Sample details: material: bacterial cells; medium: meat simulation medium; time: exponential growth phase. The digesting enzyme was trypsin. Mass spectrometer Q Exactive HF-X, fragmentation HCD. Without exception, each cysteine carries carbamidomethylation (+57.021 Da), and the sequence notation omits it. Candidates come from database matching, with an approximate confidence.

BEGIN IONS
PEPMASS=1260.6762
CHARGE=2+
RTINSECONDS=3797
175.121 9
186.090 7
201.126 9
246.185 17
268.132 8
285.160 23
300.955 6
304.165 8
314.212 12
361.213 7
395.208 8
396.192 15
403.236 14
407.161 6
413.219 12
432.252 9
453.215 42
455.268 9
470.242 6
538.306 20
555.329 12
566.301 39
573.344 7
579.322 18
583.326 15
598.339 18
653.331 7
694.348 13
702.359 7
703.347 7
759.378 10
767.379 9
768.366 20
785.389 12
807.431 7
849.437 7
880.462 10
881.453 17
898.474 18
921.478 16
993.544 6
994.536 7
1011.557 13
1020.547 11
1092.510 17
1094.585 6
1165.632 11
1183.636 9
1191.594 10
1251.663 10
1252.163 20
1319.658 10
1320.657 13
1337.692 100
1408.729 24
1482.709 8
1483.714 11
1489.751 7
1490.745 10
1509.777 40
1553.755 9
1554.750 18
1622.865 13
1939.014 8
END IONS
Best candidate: QGVQGISDLITAPGYVNLDFADVK (prob. 0.99)
Modifications: none | Calculated monoisotopic mass: 2519.2908 Da | Error: +18.7 ppm | Matched intensity: 72% | Observed mass: 2519.338 Da
Annotation: b2 = 186.090, int IS = 201.126, y2 = 246.185, b3-NH3 = 268.132, b3 = 285.160, y3 = 361.213, b4-H2O = 395.208, b4-NH3 = 396.192, b4 = 413.219, y4 = 432.252, b5-NH3 = 453.215, b5 = 470.242, a6 = 555.329, b6-NH3 = 566.301, y5 = 579.322, b6 = 583.326, b7-NH3 = 653.331, y6 = 694.348, b8-H2O = 767.379, b8-NH3 = 768.366, b8 = 785.389, y7 = 807.431, b9-H2O = 880.462, b9-NH3 = 881.453, b9 = 898.474, y8 = 921.478, b10-H2O = 993.544, b10-NH3 = 994.536, b10 = 1011.557, y9 = 1020.547, b12-H2O = 1165.632, b12 = 1183.636, parent-H2O++ = 1251.663, parent-NH3++ = 1252.163, y12-NH3 = 1320.657, y12 = 1337.692, y13 = 1408.729, y14 = 1509.777, y15 = 1622.865